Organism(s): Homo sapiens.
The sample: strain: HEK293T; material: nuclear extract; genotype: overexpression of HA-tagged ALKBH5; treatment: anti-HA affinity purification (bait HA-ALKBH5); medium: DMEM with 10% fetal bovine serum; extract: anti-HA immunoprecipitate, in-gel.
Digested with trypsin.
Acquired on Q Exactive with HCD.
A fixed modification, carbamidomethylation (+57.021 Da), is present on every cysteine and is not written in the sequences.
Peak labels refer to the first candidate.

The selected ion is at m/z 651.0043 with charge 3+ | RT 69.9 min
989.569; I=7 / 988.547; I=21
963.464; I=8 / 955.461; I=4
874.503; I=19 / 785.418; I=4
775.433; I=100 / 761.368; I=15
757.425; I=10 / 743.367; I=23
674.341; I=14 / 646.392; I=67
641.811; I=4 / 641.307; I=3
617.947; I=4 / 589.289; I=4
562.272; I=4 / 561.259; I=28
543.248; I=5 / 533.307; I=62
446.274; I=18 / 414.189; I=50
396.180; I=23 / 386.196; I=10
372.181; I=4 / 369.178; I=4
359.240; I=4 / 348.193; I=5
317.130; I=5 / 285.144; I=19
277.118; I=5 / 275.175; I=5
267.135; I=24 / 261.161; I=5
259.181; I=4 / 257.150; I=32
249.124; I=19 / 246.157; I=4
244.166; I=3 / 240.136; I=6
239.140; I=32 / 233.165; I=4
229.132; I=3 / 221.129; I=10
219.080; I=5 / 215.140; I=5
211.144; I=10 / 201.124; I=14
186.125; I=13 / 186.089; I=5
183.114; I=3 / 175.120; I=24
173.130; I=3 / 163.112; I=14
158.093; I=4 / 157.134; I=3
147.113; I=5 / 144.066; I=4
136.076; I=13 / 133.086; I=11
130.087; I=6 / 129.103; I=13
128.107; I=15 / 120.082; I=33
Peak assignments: {"y1 +R": 175.12, "y2 +A": 246.16, "y3 +L": 359.24, "y4 +S": 446.27, "y5 +S": 533.31, "y6 +L": 646.39, "y7 +E": 775.43, "y8 +V": 874.50, "y9 +N": 988.55, "b2 +[Acetyl]-EL": 285.14, "b3 +E": 414.19, "b4 +F": 561.26, "b5 +L": 674.34, "b6 +S": 761.37, "b8 +MA": 963.46, "y1-NH3": 158.09, "y2-NH3": 229.13, "y7-H2O": 757.43, "b2-H2O": 267.14, "b3-H2O": 396.18, "b4-H2O": 543.25, "b6-H2O": 743.37, "a1": 144.07, "a2": 257.15, "a3": 386.20, "internal LS-CO": 173.13, "internal LS-H2O": 183.11, "internal AN": 186.09, "internal LS": 201.12, "internal SM": 219.08, "internal FL-CO": 233.17, "internal EF-CO": 249.12, "internal FL": 261.16, "internal EF": 277.12, "internal MAN": 317.13, "internal FLS": 348.19, "imm. F": 120.08}
Sequence: [Acetyl]-ELEFLSMANVELSSLAR
How sure: highly likely
Taxon: Homo sapiens
Residues the ladder does not order: E1-L2, M7-A8